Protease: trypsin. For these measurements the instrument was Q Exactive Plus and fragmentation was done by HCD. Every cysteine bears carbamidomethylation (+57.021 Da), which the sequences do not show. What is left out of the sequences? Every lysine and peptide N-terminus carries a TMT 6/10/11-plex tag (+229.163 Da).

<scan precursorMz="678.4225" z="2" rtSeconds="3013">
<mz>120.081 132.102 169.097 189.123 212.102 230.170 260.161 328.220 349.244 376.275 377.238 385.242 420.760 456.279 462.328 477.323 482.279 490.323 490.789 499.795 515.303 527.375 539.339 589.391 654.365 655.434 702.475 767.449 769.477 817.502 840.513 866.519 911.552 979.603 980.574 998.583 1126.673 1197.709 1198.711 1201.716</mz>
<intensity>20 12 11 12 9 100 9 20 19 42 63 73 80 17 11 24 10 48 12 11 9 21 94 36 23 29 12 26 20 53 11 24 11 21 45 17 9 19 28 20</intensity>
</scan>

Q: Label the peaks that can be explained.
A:
230.17	whole tag
539.34	y2
377.24	b1
817.50	b5
490.32	b2
980.57	b6
376.28	y1
589.39	b3
767.45	y4
866.52	y5
654.37	y3
979.60	y6
120.08	F immonium
349.24	a1
702.48	b4
462.33	a2

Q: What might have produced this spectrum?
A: FIVLDYK
Probability: 0.99
Alternatives: none found

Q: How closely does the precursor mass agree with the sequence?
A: Computed m/z 678.4206, giving +2.8 ppm error.